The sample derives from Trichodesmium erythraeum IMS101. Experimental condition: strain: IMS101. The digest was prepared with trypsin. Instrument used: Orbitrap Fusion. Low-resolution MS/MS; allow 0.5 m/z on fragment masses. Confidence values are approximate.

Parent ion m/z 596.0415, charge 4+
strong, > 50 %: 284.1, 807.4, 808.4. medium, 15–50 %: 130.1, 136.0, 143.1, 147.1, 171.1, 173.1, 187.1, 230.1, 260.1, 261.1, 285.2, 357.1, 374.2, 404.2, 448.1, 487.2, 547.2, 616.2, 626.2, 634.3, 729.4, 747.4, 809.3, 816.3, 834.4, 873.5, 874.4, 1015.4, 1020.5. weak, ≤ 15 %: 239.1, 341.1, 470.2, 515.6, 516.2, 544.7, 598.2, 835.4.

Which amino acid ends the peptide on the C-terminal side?
Lysine [K].

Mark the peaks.
y5 (616.2) | Imm-Y (136.0) | y4 (487.2) | y1 (147.1) | b16-H2O(2+) (874.4) | y8 (873.5) | y7 (816.3) | b5-NH3 or b11(2+) (626.2) | y18(2+) (1020.5) | y2 (260.1) | y6 (729.4) | y3(2+) (187.1) | b9(2+) (515.6) | y4-NH3 (470.2) | y5-H2O (598.2)

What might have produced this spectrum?
KVDHYC(+57.02)LGGYGEEGSLENIIK - almost certain, 99%

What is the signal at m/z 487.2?
The signal at m/z 487.2 is annotated y4: the last 4 residues (NIIK), charge 1+.

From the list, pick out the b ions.
b9.